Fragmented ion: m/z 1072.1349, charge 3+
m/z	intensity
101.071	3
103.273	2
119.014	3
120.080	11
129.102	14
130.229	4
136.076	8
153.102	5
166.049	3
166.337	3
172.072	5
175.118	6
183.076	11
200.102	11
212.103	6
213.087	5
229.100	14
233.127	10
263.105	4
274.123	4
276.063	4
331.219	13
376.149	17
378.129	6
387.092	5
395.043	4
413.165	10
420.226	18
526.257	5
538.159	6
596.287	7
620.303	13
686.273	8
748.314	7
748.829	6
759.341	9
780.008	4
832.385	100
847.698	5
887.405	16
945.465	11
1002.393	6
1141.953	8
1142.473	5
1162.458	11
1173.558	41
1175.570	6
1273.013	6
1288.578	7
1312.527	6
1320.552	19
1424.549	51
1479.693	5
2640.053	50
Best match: YREFYQC[Carbamidomethyl]DFDIAGNFDPMIPDAEC[Carbamidomethyl]LK
Match probability: 90%
Formula: C143H204N34O45S3 | Precursor error: -1.7 ppm | Explained intensity: 60% | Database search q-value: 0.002 | Order not fixed by the main ion series: Y1-Y5, C7-D8, F9-D10, I11-F15, P17-M18, P20-D21, A22-E23, C24-K26
Annotated peaks: imm Q = 101.071, imm F = 120.080, y1-H2O = 129.102, imm Y = 136.076, int(GN) = 172.072, int(DP) = 213.087, int(PM) = 229.100, int(C[Carbamidomethyl]L) = 274.123, int(C[Carbamidomethyl]D) = 276.063, int(DFD) = 378.129, int(PDAE) = 413.165, y3 = 420.226, int(C[Carbamidomethyl]DFD) = 538.159, y5 = 620.303, int(PDAEC[Carbamidomethyl]L) = 686.273, b5 = 759.341, y7 = 832.385, b6 = 887.405, y8 = 945.465, b8 = 1162.458, y10 = 1173.558, y11 = 1288.578, b10 = 1424.549

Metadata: Proteins were cut into peptides with trypsin. The peptides were measured on Orbitrap Fusion Lumos.